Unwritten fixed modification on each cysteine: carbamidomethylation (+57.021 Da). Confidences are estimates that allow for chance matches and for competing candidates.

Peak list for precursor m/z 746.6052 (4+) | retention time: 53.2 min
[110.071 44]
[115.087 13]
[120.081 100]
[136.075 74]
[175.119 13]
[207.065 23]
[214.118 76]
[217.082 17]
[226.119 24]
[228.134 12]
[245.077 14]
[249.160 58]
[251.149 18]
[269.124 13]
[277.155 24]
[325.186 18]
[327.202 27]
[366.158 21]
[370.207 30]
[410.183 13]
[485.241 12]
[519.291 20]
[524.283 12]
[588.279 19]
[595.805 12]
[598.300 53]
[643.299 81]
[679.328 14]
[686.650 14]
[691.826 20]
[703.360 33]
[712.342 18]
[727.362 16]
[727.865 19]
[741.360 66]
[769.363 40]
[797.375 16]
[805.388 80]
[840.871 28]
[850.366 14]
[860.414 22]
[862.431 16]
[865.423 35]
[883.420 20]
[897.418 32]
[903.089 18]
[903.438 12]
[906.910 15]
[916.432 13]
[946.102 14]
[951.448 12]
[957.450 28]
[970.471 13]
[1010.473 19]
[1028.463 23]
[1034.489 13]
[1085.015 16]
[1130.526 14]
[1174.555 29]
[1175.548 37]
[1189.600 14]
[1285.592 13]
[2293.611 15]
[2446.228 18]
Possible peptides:
* GNPIHLTDEHGNPVQLTDEFGNPMHIT, 0.90
Modified residues: none; Theoretical neutral mass: 2982.3930 Da; Precursor error: -0.4 ppm; Backbone bonds with an ion: 10 of 26; Precursor neutral mass: 2982.392 Da; Termini: one end was not made by the enzyme; Order not fixed by the main ion series: G1-P3, I4-N12, L16-E19, P23-M24, H25-T27
Peak annotations: 110.071 (Imm-H), 120.081 (Imm-F), 269.124 (b3), 325.186 (int NPI), 366.158 (int PMH), 370.207 (y3), 598.300 (y5), 643.299 (b12^2), 691.826 (b13^2), 712.342 (y6), 741.360 (b14^2), 769.363 (y7), 805.388 (b15^2), 916.432 (y8), 1034.489 (b19^2), 1285.592 (b12)

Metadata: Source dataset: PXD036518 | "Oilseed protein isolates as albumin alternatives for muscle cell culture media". Recorded for this sample: organism: Brassica napus; material: rapeseed protein isolate; extract: alkaline extraction, acid precipitation, soluble at pH 7.2, ultrafiltration 3 kDa. Digestion: trypsin. The instrument in this experiment was Orbitrap Exploris 480; ions were fragmented by HCD.